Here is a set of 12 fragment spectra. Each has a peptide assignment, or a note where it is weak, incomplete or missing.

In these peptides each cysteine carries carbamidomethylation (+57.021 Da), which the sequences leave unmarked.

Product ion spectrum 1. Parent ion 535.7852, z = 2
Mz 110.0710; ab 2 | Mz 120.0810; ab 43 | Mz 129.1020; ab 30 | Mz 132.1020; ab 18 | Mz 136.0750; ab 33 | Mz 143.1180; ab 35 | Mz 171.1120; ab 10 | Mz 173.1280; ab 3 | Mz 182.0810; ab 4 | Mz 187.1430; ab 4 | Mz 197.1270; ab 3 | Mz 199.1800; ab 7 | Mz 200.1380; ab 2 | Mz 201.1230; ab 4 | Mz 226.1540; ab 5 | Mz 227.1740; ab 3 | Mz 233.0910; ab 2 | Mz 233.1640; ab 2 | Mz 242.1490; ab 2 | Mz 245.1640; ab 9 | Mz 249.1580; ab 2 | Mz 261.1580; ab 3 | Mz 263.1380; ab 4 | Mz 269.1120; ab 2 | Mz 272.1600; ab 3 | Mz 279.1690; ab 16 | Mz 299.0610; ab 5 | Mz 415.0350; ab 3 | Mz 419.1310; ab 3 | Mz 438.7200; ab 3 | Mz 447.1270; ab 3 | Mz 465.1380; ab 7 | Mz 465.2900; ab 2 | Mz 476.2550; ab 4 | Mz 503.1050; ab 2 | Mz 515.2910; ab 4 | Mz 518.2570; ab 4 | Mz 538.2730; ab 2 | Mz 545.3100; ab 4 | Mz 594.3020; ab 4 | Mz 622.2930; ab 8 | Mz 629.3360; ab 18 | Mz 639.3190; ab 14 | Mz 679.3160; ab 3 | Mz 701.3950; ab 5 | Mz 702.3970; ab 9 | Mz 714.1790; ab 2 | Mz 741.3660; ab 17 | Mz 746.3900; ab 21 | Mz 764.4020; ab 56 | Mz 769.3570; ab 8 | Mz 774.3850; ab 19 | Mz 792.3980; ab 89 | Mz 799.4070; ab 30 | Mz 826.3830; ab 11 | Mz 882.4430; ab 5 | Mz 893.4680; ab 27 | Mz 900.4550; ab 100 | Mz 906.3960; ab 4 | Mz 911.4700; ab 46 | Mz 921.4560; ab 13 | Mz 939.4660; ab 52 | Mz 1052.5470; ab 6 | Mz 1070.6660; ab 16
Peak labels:
imm. F	120.0810
y1+	132.1020
imm. Y	136.0750
a2+	143.1180
b2+	171.1120
y2-H2O+	261.1580
b3+	272.1600
y2+	279.1690
b5+	515.2910
b6+	629.3360
a7+	764.4020
b7-H2O+	774.3850
b7+	792.3980
y6+	799.4070
y7-H2O+	882.4430
y7+	900.4550
a8+	911.4700
b8-H2O+	921.4560
b8+	939.4660
Rank 1: GLTSRNYFL, 99%

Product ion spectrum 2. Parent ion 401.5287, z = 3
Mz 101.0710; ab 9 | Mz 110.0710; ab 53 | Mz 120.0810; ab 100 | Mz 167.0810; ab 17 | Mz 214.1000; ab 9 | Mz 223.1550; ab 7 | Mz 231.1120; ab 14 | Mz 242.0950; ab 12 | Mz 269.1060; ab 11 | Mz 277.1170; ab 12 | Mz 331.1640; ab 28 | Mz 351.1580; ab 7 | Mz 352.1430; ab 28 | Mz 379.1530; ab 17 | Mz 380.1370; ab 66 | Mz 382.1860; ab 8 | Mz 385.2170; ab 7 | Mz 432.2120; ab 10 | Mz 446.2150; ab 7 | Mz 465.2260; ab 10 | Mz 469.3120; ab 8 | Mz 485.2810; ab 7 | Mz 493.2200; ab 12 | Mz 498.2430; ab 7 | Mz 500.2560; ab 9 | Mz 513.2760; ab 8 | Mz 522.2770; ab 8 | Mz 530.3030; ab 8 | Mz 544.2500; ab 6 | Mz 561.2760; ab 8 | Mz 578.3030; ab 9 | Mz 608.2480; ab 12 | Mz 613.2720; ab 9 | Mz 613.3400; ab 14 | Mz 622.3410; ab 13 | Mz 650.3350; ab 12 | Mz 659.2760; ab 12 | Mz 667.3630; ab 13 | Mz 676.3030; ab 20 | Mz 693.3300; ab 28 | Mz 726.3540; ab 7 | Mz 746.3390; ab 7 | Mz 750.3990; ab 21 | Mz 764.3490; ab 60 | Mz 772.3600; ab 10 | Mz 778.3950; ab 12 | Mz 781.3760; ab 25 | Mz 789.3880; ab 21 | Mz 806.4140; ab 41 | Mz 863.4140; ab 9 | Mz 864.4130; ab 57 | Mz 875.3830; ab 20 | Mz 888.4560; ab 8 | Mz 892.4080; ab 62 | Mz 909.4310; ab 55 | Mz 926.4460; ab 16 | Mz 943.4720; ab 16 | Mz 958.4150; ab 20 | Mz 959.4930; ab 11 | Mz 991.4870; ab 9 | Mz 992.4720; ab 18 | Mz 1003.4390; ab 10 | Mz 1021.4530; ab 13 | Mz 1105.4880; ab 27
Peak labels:
a1+	101.0710
imm. H	110.0710
imm. F	120.0810
b2-H2O+	242.0950
int. MH	269.1060
y2-NH3+	277.1170
b3-H2O+	379.1530
b3-NH3+	380.1370
b6-H2O++	382.1860
int. LDR	385.2170
b7-H2O++	446.2150
b4-NH3+	493.2200
int. LDRQ	513.2760
int. HLDR	522.2770
y4-NH3+	561.2760
y4+	578.3030
b5-NH3+	608.2480
y5-NH3+	676.3030
y5+	693.3300
b6-NH3+	764.3490
b6+	781.3760
y6-NH3+	789.3880
y6+	806.4140
b7-NH3+	892.4080
b7+	909.4310
y7-NH3+	926.4460
y7+	943.4720
Rank 1: QMHLDRQQF, 99%

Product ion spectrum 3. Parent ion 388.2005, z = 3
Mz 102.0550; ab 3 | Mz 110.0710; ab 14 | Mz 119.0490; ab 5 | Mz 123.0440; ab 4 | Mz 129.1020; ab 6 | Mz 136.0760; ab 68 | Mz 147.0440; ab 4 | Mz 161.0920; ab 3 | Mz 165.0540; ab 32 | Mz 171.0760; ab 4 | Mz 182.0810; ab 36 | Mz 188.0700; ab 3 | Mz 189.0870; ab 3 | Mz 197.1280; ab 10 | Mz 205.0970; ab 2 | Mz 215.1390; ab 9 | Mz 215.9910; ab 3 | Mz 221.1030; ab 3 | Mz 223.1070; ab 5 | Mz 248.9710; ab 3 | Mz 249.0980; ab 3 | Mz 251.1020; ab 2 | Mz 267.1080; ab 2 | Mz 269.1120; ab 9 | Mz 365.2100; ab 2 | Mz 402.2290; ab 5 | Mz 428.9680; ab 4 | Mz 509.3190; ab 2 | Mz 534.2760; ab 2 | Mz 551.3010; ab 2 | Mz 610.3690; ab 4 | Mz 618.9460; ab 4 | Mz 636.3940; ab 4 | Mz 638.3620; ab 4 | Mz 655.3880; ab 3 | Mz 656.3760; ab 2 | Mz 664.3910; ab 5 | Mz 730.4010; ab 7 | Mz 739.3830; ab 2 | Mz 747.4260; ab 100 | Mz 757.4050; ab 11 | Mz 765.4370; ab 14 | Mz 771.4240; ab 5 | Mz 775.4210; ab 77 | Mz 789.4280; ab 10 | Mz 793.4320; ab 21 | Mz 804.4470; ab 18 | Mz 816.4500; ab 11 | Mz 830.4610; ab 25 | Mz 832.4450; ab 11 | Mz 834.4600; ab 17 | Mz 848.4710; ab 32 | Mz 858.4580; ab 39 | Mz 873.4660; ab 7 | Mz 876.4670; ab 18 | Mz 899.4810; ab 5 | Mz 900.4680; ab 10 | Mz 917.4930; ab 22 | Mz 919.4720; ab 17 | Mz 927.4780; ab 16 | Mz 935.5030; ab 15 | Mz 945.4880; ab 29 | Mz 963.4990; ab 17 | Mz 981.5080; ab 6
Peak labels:
a1+	102.0550
imm. H	110.0710
imm. Y	136.0760
y1+	182.0810
a2+	215.1390
y2-H2O+	251.1020
y2+	269.1120
b4-H2O+	509.3190
int. KREH	551.3010
b5-H2O+	638.3620
b5+	656.3760
a6+	765.4370
b6-H2O+	775.4210
b6+	793.4320
b7-H2O+	876.4670
b8-H2O+	963.4990
b8+	981.5080
Rank 1: ELKREHTSY, 99%

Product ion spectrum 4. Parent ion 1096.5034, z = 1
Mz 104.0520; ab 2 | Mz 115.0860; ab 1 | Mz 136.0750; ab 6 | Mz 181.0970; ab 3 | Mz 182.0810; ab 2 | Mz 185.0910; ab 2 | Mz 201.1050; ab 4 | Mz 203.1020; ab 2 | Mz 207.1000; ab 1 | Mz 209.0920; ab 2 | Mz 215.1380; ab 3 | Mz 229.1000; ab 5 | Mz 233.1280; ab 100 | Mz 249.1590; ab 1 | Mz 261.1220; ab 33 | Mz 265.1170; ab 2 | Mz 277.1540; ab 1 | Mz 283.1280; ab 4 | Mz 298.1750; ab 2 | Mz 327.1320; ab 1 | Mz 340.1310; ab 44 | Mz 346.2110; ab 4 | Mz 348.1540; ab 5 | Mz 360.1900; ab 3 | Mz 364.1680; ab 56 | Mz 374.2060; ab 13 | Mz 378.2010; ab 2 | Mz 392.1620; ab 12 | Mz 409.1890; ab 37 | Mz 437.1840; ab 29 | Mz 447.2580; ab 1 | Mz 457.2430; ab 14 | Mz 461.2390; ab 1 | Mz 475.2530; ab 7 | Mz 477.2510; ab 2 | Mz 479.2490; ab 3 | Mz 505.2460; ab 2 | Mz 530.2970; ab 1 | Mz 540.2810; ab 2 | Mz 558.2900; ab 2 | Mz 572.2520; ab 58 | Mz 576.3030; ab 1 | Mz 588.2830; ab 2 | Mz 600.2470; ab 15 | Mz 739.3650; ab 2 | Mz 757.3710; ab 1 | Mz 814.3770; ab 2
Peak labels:
imm. M	104.0520
imm. Y	136.0750
a2+	181.0970
y1+	182.0810
b2+	209.0920
y2-H2O+	265.1170
y2+	283.1280
b3+	340.1310
int. YLT-H2O	360.1900
int. PYL	374.2060
int. YLT	378.2010
int. MPY	392.1620
a4+	409.1890
b4+	437.1840
int. PYLT	475.2530
y4-H2O+	479.2490
int. MPYL	505.2460
a5+	572.2520
int. PYLTT	576.3030
b5+	600.2470
y6-H2O+	739.3650
y6+	757.3710
b7+	814.3770
Rank 1: [-17.0265]-QPMPYLTTY, 99%

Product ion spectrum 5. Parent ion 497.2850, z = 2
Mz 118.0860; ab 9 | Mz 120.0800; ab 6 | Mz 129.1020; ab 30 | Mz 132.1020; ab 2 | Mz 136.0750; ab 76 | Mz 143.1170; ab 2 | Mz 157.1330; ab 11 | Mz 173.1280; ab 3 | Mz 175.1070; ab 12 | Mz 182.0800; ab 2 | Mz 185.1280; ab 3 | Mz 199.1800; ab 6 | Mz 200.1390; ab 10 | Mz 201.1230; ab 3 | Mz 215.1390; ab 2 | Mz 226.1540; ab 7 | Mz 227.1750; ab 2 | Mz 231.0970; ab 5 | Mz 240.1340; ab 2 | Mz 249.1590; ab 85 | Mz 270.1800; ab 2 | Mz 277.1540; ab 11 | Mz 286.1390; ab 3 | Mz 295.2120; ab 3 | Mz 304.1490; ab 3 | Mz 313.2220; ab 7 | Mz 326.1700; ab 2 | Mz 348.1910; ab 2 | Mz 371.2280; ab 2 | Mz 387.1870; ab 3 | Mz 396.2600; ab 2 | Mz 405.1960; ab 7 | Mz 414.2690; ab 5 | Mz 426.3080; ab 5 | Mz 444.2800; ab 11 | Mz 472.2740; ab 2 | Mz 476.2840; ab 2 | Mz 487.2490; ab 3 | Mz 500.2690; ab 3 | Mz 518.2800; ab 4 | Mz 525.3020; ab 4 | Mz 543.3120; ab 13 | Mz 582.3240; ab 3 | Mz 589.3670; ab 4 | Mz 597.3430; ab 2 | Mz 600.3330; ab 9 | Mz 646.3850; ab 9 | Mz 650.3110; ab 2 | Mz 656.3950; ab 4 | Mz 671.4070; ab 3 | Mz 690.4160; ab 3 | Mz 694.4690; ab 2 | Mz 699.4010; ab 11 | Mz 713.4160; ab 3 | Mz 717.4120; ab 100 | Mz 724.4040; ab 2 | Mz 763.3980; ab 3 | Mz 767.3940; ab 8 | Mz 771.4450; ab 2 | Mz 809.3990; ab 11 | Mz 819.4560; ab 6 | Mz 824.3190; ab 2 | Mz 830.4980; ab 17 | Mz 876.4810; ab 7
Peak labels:
y1+	118.0860
imm. Y	136.0750
int. IA-CO	157.1330
y2+	175.1070
int. IA	185.1280
int. AK	200.1390
int. IT	215.1390
int. TE	231.0970
a2+	249.1590
b2+	277.1540
y3-H2O+	286.1390
y3+	304.1490
int. IAK	313.2220
b3+	348.1910
y4-H2O+	387.1870
y4+	405.1960
int. AKIT	414.2690
int. IAKI	426.3080
int. KITE	472.2740
b4+	476.2840
y5-H2O+	500.2690
y5+	518.2800
b5+	589.3670
b6+	690.4160
y7-H2O+	699.4010
y7+	717.4120
b7+	819.4560
y8+	830.4980
b8+	876.4810
Rank 1: YIAKITEGV, 99%

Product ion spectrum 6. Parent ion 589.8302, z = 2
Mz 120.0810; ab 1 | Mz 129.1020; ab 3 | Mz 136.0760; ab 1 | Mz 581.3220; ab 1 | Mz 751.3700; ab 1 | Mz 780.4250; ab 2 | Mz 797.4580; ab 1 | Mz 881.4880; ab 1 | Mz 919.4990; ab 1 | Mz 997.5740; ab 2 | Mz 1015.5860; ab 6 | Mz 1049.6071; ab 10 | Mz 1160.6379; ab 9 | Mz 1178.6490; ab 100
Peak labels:
imm. Y	136.0760
precursor-NH3++	581.3220
y6+	780.4250
b6+	797.4580
b7-NH3+	881.4880
y7-NH3+	919.4990
b8+	997.5740
y8+	1049.6071
precursor+	1178.6490
Rank 1: EIRIERTVY, 90%

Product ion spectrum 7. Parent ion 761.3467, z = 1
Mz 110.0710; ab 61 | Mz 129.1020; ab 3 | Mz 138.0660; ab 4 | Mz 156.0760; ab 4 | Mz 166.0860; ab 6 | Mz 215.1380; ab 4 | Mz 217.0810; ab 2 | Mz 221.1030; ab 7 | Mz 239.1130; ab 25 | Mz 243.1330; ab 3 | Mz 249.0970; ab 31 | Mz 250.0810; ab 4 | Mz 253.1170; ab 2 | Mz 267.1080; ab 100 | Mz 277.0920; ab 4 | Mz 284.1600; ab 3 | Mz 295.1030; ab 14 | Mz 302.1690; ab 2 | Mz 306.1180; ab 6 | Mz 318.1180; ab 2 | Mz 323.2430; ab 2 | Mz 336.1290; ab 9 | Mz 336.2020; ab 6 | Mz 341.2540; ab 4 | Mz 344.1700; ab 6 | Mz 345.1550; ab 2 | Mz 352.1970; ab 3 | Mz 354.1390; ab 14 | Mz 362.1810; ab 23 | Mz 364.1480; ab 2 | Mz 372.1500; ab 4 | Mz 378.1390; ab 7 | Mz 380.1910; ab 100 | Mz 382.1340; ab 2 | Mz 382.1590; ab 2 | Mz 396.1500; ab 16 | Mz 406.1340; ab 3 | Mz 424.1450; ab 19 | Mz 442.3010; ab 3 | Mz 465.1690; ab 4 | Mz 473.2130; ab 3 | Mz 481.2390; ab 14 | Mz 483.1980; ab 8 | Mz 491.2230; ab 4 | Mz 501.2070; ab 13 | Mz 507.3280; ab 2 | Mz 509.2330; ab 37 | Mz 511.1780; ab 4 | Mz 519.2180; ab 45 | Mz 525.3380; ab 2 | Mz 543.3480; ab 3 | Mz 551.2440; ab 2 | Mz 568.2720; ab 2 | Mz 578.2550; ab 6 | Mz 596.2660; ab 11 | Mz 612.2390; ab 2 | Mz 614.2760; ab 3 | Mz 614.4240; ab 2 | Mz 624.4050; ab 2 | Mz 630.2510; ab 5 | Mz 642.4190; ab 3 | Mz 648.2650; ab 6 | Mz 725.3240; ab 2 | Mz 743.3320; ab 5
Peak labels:
y1+	166.0860
y2+	253.1170
a5+	352.1970
b5-H2O+	362.1810
y3-H2O+	364.1480
b5+	380.1910
y3+	382.1590
a6+	481.2390
b6-H2O+	491.2230
b6+	509.2330
a7+	568.2720
b7-H2O+	578.2550
b7+	596.2660
precursor-H2O+	743.3320
Rank 1: APPGGESF, 90%

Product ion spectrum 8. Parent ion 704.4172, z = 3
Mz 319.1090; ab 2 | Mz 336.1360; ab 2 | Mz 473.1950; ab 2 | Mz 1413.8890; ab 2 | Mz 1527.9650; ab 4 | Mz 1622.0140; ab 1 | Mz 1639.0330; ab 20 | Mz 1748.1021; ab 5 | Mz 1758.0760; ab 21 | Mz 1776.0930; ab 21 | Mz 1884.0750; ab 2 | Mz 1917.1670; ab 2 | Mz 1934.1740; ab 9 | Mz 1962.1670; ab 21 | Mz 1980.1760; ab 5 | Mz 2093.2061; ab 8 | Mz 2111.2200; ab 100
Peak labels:
y2+	336.1360
y3+	473.1950
b13+	1413.8890
b15-NH3+	1622.0140
b15+	1639.0330
a16+	1748.1021
b16-H2O+	1758.0760
b16+	1776.0930
y16+	1884.0750
a17+	1934.1740
b17+	1962.1670
precursor+	2111.2200
Rank 1: ARGPKKHLKRVAAPKHWM, 90%

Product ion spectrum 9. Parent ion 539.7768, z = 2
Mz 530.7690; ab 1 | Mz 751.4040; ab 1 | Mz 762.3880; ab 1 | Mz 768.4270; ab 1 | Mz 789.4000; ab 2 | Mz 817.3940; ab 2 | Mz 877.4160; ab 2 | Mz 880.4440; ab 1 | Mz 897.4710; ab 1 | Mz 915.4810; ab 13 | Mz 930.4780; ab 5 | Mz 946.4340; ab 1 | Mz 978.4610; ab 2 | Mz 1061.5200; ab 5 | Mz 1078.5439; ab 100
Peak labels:
precursor-H2O++	530.7690
b6-NH3+	751.4040
b6+	768.4270
b7-NH3+	880.4440
b7+	897.4710
y7-NH3+	930.4780
precursor+	1078.5439
Rank 1: MPRNLREY, 90%

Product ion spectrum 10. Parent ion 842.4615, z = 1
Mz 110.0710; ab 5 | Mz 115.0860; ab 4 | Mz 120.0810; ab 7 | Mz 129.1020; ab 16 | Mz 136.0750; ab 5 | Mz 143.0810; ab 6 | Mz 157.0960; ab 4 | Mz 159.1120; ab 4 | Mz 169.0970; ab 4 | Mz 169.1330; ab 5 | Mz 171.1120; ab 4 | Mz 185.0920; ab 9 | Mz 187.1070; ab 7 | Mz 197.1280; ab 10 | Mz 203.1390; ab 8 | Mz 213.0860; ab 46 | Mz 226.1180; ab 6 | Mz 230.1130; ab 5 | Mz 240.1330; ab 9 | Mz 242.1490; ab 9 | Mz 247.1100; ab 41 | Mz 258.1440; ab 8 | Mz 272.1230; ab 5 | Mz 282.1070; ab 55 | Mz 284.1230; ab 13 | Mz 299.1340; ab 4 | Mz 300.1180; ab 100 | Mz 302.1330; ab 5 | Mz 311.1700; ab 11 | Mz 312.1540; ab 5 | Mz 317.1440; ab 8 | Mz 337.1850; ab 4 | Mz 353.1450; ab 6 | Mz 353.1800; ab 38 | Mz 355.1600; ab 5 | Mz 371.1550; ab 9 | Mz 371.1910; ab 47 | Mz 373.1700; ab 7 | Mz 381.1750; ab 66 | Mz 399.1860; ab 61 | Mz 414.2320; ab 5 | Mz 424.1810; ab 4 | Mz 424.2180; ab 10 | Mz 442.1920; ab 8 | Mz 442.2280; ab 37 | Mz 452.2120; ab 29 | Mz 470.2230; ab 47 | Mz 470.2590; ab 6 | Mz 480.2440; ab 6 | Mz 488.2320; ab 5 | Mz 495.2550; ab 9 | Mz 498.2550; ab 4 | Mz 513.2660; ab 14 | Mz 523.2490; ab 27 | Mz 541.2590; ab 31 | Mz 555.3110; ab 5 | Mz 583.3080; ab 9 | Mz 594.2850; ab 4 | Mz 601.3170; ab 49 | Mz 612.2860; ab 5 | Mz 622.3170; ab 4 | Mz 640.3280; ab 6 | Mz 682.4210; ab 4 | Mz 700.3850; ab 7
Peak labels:
a2+	115.0860
b2+	143.0810
y2+	203.1390
b3+	242.1490
a6+	513.2660
b6-H2O+	523.2490
b6+	541.2590
y6-H2O+	583.3080
y6+	601.3170
b7-H2O+	622.3170
b7+	640.3280
y7+	700.3850
Rank 1: AAVPDSVAL, 50% / AAVEATPLA, 45%

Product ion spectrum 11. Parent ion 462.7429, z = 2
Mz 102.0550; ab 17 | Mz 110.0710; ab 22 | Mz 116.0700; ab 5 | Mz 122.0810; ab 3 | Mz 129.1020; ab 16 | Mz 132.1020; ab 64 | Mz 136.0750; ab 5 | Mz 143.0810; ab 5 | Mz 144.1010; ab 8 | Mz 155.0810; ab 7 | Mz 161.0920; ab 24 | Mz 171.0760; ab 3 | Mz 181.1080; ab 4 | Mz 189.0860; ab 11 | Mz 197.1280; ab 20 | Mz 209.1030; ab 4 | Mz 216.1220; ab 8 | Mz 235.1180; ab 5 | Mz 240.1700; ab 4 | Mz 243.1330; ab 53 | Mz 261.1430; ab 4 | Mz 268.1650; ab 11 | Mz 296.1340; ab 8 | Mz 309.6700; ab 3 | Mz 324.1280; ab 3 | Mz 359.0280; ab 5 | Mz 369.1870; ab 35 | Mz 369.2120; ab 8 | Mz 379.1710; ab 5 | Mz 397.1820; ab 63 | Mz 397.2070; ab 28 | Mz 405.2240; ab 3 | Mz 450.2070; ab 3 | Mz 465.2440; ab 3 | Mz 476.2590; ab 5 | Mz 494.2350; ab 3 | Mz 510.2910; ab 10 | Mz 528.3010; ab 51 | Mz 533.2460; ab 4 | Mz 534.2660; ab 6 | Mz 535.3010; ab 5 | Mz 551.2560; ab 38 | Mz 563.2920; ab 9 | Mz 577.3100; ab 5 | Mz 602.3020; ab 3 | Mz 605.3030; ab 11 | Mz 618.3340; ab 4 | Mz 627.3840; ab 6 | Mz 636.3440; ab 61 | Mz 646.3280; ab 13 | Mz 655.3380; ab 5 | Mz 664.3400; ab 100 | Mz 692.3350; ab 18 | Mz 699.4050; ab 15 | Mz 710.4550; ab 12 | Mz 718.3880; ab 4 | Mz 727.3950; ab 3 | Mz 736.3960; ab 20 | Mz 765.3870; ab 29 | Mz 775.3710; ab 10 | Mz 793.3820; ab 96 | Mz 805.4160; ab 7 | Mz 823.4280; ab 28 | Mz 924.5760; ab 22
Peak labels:
imm. E	102.0550
imm. H	110.0710
y1+	132.1020
int. PG	155.0810
a2+	161.0920
b2-H2O+	171.0760
int. AH-CO	181.1080
b2+	189.0860
int. AH	209.1030
int. HP	235.1180
y2-H2O+	243.1330
y2+	261.1430
int. PGL	268.1650
int. SAH	296.1340
a4+	369.1870
b4-H2O+	379.1710
b4+	397.1820
int. PGLE	397.2070
int. HPGL	405.2240
b5+	494.2350
y5-H2O+	510.2910
y5+	528.3010
b6-H2O+	533.2460
b6+	551.2560
a7+	636.3440
b7-H2O+	646.3280
b7+	664.3400
y7-H2O+	718.3880
y7+	736.3960
a8+	765.3870
b8-H2O+	775.3710
b8+	793.3820
y8-H2O+	805.4160
y8+	823.4280
Rank 1: TSAHPGLEL, 99%

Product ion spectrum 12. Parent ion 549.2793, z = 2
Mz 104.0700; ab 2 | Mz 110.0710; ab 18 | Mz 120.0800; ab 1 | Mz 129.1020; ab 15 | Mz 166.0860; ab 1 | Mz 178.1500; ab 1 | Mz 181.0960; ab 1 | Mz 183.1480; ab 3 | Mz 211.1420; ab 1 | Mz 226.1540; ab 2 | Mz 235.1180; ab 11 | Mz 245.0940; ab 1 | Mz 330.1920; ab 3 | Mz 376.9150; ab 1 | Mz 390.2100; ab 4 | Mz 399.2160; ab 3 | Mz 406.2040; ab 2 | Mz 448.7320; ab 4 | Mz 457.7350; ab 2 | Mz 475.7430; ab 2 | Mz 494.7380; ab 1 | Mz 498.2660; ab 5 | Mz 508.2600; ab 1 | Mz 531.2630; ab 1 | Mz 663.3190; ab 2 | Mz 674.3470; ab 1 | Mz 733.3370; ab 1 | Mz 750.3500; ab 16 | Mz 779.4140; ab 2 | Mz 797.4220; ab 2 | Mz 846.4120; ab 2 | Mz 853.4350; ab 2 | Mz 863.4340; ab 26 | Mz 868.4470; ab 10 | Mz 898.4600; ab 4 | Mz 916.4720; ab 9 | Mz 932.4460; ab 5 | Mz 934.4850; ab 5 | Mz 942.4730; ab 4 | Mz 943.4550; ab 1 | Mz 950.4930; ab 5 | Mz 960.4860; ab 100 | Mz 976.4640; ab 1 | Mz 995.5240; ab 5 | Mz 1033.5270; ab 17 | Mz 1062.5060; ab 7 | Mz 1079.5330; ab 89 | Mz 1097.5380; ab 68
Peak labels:
imm. H	110.0710
int. PL-CO	183.1480
int. PL	211.1420
b2+	235.1180
b3-H2O+	330.1920
b7++	390.2100
y5+	663.3190
y6+	750.3500
b7+	779.4140
y7-NH3+	846.4120
y7+	863.4340
b8-H2O+	898.4600
b8+	916.4720
y8-H2O+	942.4730
y8-NH3+	943.4550
y8+	960.4860
precursor+	1097.5380
Rank 1: HPLSTRSHY, 99%

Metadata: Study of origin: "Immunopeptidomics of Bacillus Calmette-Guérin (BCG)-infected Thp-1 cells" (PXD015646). Undigested sample; no protease applied. MS instrument: Orbitrap Fusion Lumos.